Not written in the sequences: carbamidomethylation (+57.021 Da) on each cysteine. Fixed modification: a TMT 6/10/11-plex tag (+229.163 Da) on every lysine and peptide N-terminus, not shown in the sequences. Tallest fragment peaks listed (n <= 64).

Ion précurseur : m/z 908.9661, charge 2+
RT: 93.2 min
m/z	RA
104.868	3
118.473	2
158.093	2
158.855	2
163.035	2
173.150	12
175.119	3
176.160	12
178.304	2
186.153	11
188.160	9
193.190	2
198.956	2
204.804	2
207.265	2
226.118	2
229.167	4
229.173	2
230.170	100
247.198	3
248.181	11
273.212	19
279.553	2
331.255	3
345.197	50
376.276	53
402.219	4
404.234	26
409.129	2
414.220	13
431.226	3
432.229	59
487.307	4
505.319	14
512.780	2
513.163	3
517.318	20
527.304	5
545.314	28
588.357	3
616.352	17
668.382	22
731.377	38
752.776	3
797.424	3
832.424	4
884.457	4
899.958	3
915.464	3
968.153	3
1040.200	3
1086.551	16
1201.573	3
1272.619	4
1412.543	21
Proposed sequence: DSIADTTSEYEK
How sure: confident
Theoretical neutral mass: 1815.9144 Da
Error: +1.8 ppm
Protein match: Heat shock protein 60 (EMIHUDRAFT_459873, R1D6F2)
Protein positions: 371-382
Organism: Emiliania huxleyi
Precursor neutral mass: 1815.918 Da
Order taken from the database: none
Interpreted peaks:
m/z 376.276: y1
m/z 505.319: y2
m/z 668.382: y3
m/z 797.424: y4
m/z 884.457: y5
m/z 1086.551: y7
m/z 1201.573: y8
m/z 1272.619: y9
m/z 345.197: b1
m/z 432.229: b2
m/z 545.314: b3
m/z 616.352: b4
m/z 731.377: b5
m/z 832.424: b6
m/z 487.307: y2-H2O
m/z 414.220: b2-H2O
m/z 527.304: b3-H2O
m/z 915.464: b7-H2O
m/z 404.234: a2
m/z 517.318: a3
m/z 588.357: a4
m/z 899.958: precursor-H2O++
m/z 230.170: cleaved tag

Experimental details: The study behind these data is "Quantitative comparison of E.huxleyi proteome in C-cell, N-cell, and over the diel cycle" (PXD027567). The analysed material came from Emiliania huxleyi. Proteins were digested with trypsin. Which instrument and fragmentation? Q Exactive HF and HCD.